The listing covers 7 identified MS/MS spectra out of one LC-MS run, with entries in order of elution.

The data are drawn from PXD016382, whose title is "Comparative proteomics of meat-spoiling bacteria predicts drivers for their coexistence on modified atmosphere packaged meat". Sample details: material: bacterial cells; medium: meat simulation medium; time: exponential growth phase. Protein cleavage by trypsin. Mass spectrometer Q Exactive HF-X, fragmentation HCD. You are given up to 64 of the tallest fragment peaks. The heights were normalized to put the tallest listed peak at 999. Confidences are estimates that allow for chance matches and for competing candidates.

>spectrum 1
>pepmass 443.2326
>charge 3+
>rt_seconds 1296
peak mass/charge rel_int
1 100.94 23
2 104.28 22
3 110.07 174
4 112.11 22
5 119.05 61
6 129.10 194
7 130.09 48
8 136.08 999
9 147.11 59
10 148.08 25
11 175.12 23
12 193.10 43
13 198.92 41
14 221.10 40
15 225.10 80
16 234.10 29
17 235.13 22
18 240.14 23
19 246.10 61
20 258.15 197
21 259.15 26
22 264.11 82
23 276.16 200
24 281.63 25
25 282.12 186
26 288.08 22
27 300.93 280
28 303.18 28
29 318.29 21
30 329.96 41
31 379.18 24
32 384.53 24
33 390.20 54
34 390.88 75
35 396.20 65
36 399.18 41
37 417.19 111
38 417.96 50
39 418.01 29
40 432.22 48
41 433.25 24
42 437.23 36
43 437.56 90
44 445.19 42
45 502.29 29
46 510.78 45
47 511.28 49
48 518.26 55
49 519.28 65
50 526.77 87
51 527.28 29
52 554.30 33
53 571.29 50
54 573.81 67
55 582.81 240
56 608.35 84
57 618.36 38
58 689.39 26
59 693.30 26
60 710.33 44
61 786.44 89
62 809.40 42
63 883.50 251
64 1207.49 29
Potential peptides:
1. YGSHPPAVKDEK	high, 99%
Mods: none
Monoisotopic mass: 1326.6568 Da
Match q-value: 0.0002
Protein match: Glycoside hydrolase family 1 protein (RAK27_02390, A0AAW9JXT4)
Peak identities:
136.08 imm. Y
883.50 y8
582.81 y11++
276.16 y2
258.15 y2-H2O
129.10 y1-H2O
282.12 internal GSH
110.07 imm. H
417.19 a4
437.56 p-NH3+++
786.44 y7
526.77 b10++
608.35 internal PPAVKD
264.11 internal GSH-H2O
225.10 internal SH
573.81 y11-H2O++
396.20 b8-H2O++
519.28 y4
147.11 y1
518.26 b10-NH3++
511.28 y9++ 13C
130.09 y1-NH3
510.78 y9++
710.33 b7
193.10 a2
809.40 b8
445.19 b4
221.10 b2
618.36 y5
437.23 p-H2O+++
554.30 y10++
689.39 y6
379.18 internal GSHP
433.25 y8-H2O++

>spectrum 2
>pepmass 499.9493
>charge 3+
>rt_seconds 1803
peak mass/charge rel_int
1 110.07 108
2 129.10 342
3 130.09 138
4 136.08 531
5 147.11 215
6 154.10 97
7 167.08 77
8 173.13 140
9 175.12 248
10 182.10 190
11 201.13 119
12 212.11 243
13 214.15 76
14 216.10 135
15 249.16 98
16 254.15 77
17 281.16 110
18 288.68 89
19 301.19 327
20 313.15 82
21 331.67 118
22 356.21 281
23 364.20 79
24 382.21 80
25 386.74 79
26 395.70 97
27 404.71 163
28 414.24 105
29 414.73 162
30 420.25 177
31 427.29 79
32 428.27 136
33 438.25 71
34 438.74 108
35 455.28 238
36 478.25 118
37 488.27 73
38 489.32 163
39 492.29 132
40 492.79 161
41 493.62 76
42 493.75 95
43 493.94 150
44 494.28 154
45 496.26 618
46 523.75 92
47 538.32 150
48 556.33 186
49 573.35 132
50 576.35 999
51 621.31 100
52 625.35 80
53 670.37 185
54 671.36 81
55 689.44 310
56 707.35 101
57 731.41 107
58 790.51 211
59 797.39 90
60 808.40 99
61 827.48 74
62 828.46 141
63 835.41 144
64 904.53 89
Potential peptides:
1. [Gln->pyro-Glu]-QAVTNPNTISSVKR	fairly high, 90%
Mods: cyclisation to pyroglutamate on the N-terminus
Monoisotopic mass: 1496.7947 Da
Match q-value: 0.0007
Protein match: Chaperone protein DnaK (dnaK, A0AAW9JWT8)
Peak identities:
576.35 y5
689.44 y6
175.12 y1
489.32 y4
492.79 y9-NH3++
494.28 p-H2O+++ 13C
493.94 p-H2O+++
492.29 y9-H2O++
288.68 y5++
904.53 y8
313.15 internal TNP
386.74 y7-H2O++
254.15 a3

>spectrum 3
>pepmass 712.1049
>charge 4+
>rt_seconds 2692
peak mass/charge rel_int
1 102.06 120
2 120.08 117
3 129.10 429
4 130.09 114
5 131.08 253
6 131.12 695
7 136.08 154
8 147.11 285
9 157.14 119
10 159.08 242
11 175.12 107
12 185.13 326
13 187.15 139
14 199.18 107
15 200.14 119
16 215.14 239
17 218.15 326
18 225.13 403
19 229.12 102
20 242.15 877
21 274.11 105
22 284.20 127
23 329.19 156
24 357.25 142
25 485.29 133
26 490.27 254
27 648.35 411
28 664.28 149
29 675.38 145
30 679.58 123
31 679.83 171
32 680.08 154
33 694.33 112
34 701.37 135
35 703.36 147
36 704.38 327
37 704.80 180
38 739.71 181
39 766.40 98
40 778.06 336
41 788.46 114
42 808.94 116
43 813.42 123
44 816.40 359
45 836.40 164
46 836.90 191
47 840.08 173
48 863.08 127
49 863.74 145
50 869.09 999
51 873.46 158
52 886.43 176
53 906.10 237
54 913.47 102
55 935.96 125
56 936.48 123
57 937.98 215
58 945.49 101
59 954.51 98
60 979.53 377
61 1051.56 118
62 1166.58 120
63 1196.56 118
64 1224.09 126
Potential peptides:
1. LQSADNDNLEEAKKDQEELTNLEAK	fairly high, 90%
Mods: none
Monoisotopic mass: 2844.3625 Da
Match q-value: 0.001
Protein match: 3D domain-containing protein (RAK27_02780, A0AAW9JVB1)
Peak identities:
242.15 b2
129.10 y1-H2O
225.13 b2-NH3
218.15 y2
147.11 y1
937.98 y16++
836.90 b15++ 13C
739.71 y19+++
836.40 b15++
873.46 y15++
329.19 b3
675.38 y6
701.37 y18+++
102.06 imm. E
200.14 y2-H2O
1051.56 y18++
808.94 y14++
130.09 y1-NH3
788.46 y7
274.11 internal SAD

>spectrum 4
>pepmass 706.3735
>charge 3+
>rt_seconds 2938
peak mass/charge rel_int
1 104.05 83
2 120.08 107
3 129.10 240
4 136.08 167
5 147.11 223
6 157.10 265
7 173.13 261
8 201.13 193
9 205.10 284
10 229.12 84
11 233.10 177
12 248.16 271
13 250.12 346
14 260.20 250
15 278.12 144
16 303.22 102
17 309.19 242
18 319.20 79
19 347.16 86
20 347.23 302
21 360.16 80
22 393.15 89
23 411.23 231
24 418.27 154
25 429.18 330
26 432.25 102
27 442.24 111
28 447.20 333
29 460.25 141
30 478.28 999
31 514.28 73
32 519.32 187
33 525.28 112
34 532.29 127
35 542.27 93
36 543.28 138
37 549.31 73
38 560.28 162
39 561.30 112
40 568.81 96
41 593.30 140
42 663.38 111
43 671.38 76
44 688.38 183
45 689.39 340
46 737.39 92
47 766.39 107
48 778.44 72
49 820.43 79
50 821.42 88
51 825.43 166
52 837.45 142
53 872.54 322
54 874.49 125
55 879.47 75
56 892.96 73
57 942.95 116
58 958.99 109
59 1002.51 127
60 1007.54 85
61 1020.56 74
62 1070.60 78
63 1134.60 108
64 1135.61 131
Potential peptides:
1. LSDQSIDELEIGASNRLEK	fairly high, 90%
Mods: none
Monoisotopic mass: 2116.0648 Da
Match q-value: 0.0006
Protein match: Cysteine--tRNA ligase (cysS, A0AAW9JV84)
Peak identities:
173.13 a2
129.10 y1-H2O
147.11 y1
201.13 b2
837.45 y15++
1002.51 y18++
874.49 y8
958.99 y17++
737.39 y13++
892.96 y16-NH3++

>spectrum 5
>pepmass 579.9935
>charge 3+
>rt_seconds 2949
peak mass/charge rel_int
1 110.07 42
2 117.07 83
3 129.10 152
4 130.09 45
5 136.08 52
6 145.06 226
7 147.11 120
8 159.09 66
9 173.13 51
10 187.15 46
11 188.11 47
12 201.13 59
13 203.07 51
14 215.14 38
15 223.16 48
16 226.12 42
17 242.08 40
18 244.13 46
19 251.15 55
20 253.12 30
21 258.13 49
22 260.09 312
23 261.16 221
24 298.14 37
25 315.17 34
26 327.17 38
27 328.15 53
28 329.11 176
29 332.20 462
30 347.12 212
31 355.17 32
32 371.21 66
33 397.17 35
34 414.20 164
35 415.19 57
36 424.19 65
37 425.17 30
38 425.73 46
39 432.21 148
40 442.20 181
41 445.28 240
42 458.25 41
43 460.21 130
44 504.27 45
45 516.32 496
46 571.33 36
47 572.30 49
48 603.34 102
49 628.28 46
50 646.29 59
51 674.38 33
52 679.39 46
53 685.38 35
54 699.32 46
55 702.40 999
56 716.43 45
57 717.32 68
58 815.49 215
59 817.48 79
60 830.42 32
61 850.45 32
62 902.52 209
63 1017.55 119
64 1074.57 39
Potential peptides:
1. HILTVDNGATIVDLEK	fairly high, 90%
Mods: none
Monoisotopic mass: 1736.9309 Da
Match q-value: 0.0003
Protein match: Arginine--tRNA ligase (argS, A0AAW9K761)
Peak identities:
129.10 y1-H2O
147.11 y1
603.34 y5
817.48 y7
251.15 b2
223.16 a2
425.73 b8++
679.39 b6
716.43 y6
130.09 y1-NH3
504.27 y4
110.07 imm. H
850.45 b8

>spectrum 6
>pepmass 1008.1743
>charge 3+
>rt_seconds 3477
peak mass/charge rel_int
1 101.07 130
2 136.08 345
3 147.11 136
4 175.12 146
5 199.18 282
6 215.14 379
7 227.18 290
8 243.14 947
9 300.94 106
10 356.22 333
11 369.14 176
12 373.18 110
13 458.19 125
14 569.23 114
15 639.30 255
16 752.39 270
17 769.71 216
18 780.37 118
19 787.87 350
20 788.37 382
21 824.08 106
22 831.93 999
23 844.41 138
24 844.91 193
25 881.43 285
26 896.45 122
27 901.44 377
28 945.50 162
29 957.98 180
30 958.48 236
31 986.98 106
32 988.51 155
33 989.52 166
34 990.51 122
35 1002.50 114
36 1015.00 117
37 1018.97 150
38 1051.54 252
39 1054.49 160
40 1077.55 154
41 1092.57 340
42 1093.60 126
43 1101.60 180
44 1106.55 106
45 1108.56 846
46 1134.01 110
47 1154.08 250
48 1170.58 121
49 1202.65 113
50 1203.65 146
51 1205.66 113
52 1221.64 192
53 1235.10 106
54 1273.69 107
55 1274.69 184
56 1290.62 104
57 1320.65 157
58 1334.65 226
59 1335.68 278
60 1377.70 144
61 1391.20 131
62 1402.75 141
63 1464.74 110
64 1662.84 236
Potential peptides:
1. IEIAQEADHVHTDDINLGGLELGMFER	high, 99%
Mods: none
Monoisotopic mass: 3021.4502 Da
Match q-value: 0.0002
Peak identities:
243.14 b2
1108.56 y10
788.37 b14++ 13C
215.14 a2
901.44 b16++
787.87 b14++
356.22 b3
881.43 y7
752.39 y6
639.30 y5
1051.54 y9
958.48 b17++ 13C
844.91 b15++ 13C
1221.64 y11
957.98 b17++
175.12 y1
844.41 b15++
101.07 imm. Q
458.19 internal DDIN
1015.00 b19++
1002.50 p-NH3+++

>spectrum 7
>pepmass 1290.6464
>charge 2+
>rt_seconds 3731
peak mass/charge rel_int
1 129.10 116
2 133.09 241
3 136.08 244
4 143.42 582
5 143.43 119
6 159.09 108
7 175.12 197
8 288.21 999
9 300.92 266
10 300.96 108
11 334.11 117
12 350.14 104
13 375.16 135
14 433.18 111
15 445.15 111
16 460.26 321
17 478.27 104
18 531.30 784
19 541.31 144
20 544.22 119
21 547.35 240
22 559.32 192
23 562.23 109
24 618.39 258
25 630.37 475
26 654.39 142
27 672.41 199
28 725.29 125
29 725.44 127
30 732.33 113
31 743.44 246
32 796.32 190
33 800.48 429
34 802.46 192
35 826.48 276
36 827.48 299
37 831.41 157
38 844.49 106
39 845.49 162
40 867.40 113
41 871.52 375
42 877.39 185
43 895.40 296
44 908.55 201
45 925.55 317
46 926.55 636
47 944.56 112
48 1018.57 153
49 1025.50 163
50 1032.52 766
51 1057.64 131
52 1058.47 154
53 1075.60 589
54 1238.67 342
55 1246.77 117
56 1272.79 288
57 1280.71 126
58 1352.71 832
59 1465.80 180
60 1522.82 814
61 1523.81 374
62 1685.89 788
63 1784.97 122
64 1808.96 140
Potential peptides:
1. GIYEGM[Oxidation]EVYGINYGFAGLVAGDIR	high, 99%
Mods: oxidation on M6
Monoisotopic mass: 2579.2366 Da
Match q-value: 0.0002
Peak identities:
288.21 y2
1352.71 y13
1522.82 y15
1685.89 y16
531.30 y5
1075.60 y11
630.37 y6
800.48 y8
871.52 y9
1238.67 y12
460.26 y4
895.40 b8
743.44 y7
136.08 imm. Y
175.12 y1
796.32 b7
877.39 b8-H2O
1465.80 y14
1058.47 b9
1018.57 y10
725.44 y7-H2O
1784.97 y17
334.11 internal EGM[Oxidation]
867.40 a8
732.33 b7-CH4SO
433.18 internal GM[Oxidation]EV
350.14 internal YEG